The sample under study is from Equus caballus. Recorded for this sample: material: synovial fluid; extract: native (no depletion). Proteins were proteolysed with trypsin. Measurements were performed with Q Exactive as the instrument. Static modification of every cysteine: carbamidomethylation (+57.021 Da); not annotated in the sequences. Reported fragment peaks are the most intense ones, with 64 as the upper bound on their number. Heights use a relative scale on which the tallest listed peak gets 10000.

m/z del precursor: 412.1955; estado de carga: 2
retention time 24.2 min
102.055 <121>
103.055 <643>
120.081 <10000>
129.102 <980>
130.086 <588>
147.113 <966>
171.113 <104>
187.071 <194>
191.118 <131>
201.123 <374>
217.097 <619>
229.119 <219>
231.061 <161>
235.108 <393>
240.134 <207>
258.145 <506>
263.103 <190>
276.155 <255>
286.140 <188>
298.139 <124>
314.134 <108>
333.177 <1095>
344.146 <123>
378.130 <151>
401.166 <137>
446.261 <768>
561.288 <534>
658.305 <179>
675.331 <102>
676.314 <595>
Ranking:
  FN(deam)DLGEK | confident
PTMs: deamidation on N2 | Formula: C36H54N8O14 | Calculated monoisotopic mass: 822.3759 Da | Precursor error: +0.6 ppm | Matched intensity: 91% | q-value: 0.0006 | Source protein: Albumin (ALB, P35747) | Neutral mass: 822.376 Da | Residues whose order the peaks leave open: none
Peak labels:
102.055 E immonium
120.081 F immonium
129.102 y1-H2O
130.086 y1-NH3
147.113 y1
171.113 internal LG
187.071 internal GE
201.123 internal DL-CO
229.119 internal DL
231.061 internal N(deam)D
235.108 a2
258.145 y2-H2O
263.103 b2
276.155 y2
286.140 internal DLG
333.177 y3
344.146 internal N(deam)DL
378.130 b3
401.166 internal N(deam)DLG
446.261 y4
561.288 y5
658.305 y6-H2O
676.314 y6